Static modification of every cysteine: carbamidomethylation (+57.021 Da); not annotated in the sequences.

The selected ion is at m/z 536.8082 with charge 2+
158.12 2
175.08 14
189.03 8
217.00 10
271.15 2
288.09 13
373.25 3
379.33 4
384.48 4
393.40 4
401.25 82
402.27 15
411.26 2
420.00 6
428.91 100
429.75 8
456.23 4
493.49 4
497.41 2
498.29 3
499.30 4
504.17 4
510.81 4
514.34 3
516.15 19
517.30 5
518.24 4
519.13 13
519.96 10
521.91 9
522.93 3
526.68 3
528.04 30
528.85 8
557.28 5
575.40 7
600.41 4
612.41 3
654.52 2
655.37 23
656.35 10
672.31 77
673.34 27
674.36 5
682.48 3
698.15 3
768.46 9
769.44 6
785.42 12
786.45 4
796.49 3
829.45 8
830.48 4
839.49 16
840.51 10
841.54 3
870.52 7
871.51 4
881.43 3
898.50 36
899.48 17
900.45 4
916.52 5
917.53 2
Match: SEAIRDILR [high]
Modified residues: none
Molecular formula: C45H81N15O15
Mass error: -1.7 ppm
Intensity explained: 70%
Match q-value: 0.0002
Order taken from the database: S1-E2, A3-R5
Explained peaks: 158.12 y1-NH3, 175.08 y1, 189.03 a2, 217.00 b2, 288.09 b3 or y2, 401.25 y3, 402.27 y3 13C, 428.91 y7^2, 498.29 y4-H2O, 499.30 y4-NH3, 516.15 y4, 517.30 y4 13C, 528.04 parent-H2O^2, 557.28 b5, 655.37 y5-NH3 or b6-NH3, 672.31 y5 or b6, 768.46 y6-NH3, 785.42 y6 or b7, 839.49 y7-NH3, 840.51 y7-NH3 13C, 881.43 b8-NH3, 898.50 b8, 899.48 b8 13C

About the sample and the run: The protease here was trypsin. The instrument was LTQ Orbitrap Elite, and the fragmentation method was CID. Fragment m/z values are accurate only to about 0.5.